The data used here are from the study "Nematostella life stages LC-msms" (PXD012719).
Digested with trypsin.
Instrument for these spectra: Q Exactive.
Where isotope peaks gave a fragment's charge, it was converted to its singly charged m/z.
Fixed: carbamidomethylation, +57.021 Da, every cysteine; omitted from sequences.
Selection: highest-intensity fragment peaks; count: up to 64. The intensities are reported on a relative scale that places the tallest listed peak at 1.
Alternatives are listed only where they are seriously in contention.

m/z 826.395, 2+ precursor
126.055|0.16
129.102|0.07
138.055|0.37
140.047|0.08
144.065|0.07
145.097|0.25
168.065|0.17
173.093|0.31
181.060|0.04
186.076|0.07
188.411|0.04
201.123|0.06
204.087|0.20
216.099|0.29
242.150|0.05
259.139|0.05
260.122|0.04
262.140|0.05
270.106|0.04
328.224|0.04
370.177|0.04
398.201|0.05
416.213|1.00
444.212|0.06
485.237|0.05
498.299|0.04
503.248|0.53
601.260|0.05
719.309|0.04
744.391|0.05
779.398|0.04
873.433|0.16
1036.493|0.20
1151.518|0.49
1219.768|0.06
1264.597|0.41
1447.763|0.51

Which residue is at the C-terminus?
K = lysine.

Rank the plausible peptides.
TASQLDYEQLSPGDK - 99%

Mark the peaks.
416.213: y4
503.248: y5
1151.518: y10
1264.597: y11
173.093: b2
216.099: int. SQ
145.097: a2
1036.493: y9
873.433: y8
129.102: y1-18
201.123: int. LS
444.212: int. SQLD
744.391: y7
398.201: y4-18
242.150: int. QL
262.140: y2
485.237: y5-18
270.106: int. PGD
370.177: b4-18
260.122: b3